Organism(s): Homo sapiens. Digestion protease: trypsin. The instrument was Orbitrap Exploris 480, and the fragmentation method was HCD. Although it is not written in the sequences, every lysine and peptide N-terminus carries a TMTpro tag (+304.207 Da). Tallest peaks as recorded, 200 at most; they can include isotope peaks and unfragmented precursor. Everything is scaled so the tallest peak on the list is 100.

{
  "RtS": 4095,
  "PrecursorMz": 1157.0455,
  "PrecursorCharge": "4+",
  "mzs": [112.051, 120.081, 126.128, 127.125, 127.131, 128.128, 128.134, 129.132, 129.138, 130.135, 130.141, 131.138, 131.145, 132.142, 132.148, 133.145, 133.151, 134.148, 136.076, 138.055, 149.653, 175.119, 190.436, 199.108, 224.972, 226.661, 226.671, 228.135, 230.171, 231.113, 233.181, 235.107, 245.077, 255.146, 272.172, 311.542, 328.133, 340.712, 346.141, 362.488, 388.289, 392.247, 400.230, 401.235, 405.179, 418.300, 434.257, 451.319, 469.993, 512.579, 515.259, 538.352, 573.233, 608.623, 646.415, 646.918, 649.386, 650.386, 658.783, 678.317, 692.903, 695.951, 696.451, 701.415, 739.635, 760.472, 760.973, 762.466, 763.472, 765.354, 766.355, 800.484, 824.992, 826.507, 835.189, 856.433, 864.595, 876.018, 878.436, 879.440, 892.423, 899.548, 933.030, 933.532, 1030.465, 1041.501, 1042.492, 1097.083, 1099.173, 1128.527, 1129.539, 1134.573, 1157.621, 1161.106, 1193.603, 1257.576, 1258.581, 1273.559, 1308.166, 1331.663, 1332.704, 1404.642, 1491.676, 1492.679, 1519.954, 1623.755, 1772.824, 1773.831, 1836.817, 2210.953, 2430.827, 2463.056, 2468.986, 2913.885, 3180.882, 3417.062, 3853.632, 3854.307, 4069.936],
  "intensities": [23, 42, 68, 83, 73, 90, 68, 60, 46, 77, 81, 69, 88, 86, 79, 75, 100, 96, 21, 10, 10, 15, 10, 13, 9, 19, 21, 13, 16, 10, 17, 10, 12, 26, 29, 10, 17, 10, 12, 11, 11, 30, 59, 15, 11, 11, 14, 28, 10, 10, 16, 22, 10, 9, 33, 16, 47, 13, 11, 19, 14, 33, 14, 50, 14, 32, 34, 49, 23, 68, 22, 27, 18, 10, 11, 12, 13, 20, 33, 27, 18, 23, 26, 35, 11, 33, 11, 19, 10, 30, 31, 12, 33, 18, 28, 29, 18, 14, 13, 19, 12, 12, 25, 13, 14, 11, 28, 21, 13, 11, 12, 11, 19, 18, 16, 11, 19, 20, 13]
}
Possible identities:
1. SLGSLPKVEETDM[Oxidation]EDEFEQPTM[Oxidation]SFESYLSYDQPR [secure, 99%]
Modified residues: oxidation on M13 and oxidation on M22 | Mass error: -2.5 ppm | Organism: Homo sapiens | Neutral mass: 4624.153 Da | Stretches of unproven order: L2-S4, P6-K7, T11-D12, M13-Q19, P20-M22
Peak identities:
m/z 120.081: immonium F
m/z 126.128: tag reporter
m/z 127.125: tag reporter
m/z 127.131: tag reporter
m/z 128.128: tag reporter
m/z 128.134: tag reporter
m/z 129.132: tag reporter
m/z 129.138: tag reporter
m/z 130.135: tag reporter
m/z 130.141: tag reporter
m/z 131.138: tag reporter
m/z 131.145: tag reporter
m/z 132.142: tag reporter
m/z 132.148: tag reporter
m/z 133.145: tag reporter
m/z 133.151: tag reporter
m/z 134.148: tag reporter
m/z 136.076: immonium Y
m/z 175.119: y1
m/z 199.108: PT internal
m/z 235.107: SF internal
m/z 245.077: ED internal
m/z 255.146: y2-NH3
m/z 272.172: y2
m/z 328.133: PTM[Oxidation]-H2O internal
m/z 346.141: PTM[Oxidation] internal
m/z 392.247: b1
m/z 400.230: y3
m/z 401.235: y3+i
m/z 405.179: FEQ internal
m/z 515.259: y4
m/z 646.415: b7^2
m/z 646.918: b7^2+i
m/z 649.386: b4
m/z 650.386: b4+i
m/z 678.317: y5
m/z 695.951: b8^2
m/z 696.451: b8^2+i
m/z 760.472: b9^2
m/z 760.973: b9^2+i
m/z 762.466: b5
m/z 763.472: b5+i
m/z 765.354: y6
m/z 766.355: y6+i
m/z 824.992: b10^2
m/z 878.436: y7
m/z 879.440: y7+i
m/z 933.030: b12^2
m/z 933.532: b12^2+i
m/z 1041.501: y8
m/z 1128.527: y9
m/z 1129.539: y9+i
m/z 1257.576: y10
m/z 1258.581: y10+i
m/z 1404.642: y11
m/z 1491.676: y12
m/z 1492.679: y12+i
m/z 1772.824: y15-CH4SO
m/z 1773.831: y15-CH4SO+i
m/z 1836.817: y15